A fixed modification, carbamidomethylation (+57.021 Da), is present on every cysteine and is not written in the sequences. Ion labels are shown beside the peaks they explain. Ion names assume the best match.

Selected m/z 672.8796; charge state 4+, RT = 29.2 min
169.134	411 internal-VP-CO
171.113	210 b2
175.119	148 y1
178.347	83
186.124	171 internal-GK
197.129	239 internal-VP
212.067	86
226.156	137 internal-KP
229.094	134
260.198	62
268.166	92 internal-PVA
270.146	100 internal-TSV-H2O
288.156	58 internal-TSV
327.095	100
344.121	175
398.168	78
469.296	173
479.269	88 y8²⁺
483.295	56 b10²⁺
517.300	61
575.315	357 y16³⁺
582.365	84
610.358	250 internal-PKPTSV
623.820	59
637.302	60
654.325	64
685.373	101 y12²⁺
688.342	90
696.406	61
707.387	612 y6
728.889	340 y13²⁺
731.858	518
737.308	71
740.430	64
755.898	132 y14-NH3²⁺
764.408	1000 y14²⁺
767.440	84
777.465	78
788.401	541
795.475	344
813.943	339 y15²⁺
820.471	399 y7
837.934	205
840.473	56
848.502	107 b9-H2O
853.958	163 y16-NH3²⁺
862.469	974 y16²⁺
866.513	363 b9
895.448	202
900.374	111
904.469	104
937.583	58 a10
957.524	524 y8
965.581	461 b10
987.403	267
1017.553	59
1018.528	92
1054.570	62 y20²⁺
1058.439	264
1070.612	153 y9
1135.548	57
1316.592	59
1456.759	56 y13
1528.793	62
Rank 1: VAGKPKPTSVPVASGNQLHIGNYVVR - 99%
Formula: C120H198N36O34
Precursor mass error: +0.8 ppm
Explained intensity: 64%
Bond coverage: 13 of 25
Protein match: Aspartyl protease AED3 (AED3, O04496)
Location: 82-107
Species: Arabidopsis thaliana
Residues the ladder does not order: V1-A2, G3-K6, P7-S9, G15-Q17, G21-V25

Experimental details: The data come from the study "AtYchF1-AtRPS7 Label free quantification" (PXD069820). The sample is from Arabidopsis thaliana. Sample conditions: material: whole seedlings; time: 11 days old. Enzyme used for proteolysis: trypsin. For these measurements the instrument was Orbitrap Fusion Lumos and fragmentation was done by HCD.